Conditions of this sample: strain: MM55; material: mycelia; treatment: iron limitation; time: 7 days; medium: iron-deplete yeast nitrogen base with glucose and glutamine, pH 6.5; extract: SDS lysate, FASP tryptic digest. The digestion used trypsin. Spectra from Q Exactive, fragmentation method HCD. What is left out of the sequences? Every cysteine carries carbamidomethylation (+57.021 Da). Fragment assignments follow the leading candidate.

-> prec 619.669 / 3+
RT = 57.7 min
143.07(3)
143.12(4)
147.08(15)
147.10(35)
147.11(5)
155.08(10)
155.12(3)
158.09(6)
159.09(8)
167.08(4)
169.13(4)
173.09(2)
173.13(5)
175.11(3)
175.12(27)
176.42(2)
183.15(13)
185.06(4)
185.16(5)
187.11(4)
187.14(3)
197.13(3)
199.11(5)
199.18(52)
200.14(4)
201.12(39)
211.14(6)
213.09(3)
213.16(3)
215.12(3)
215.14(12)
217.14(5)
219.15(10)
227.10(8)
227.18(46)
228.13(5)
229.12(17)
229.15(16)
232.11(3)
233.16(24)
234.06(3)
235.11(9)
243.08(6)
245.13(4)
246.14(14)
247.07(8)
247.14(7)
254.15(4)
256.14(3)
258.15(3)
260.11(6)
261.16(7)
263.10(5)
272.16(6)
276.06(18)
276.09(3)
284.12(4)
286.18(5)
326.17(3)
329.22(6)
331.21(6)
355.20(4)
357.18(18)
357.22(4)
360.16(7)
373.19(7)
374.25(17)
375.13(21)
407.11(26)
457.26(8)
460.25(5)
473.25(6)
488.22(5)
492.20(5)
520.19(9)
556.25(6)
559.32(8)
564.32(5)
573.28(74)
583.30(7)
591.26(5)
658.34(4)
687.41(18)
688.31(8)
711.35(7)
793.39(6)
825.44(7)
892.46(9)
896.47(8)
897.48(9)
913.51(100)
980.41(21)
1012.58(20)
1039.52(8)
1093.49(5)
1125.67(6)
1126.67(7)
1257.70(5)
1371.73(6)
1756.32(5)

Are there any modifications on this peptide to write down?
No, there is none to report.

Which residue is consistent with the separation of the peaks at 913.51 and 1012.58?
The difference is 99.07, which corresponds to valine (V), residue mass 99.07.

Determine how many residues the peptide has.
Peptide length = 16 residues.

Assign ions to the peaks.
* 175.12 = y(1) +R
* 331.21 = y(3) +VG
* 460.25 = y(4) +E
* 559.32 = y(5) +V
* 687.41 = y(6) +K
* 913.51 = y(8) +PE
* 457.26 = y(8)^2
* 1012.58 = y(9) +V
* 1125.67 = y(10) +L
* 1371.73 = y(12) +DM
* 227.18 = b(2) +LI
* 158.09 = y(1)-NH3
* 199.18 = a(2)
* 326.17 = internal-VPE
* 355.20 = internal-PEK
* 360.16 = internal-DML
* 373.19 = internal-IVC
* 375.13 = internal-VCD
* 407.11 = internal-CDM
* 488.22 = internal-IVCD
* 520.19 = internal-CDML
* 583.30 = internal-PEKVE
* 1126.67 = y(10) iso1

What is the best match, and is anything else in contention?
LIVCDMLVPEKVEVGR
Posterior probability: 99%
Alternatives: none found

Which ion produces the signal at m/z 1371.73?
At m/z 1371.73 the ion is y(12), which denotes the last 12 residues (DMLVPEKVEVGR), charge 1+.

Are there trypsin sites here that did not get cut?
1 in total, after K11.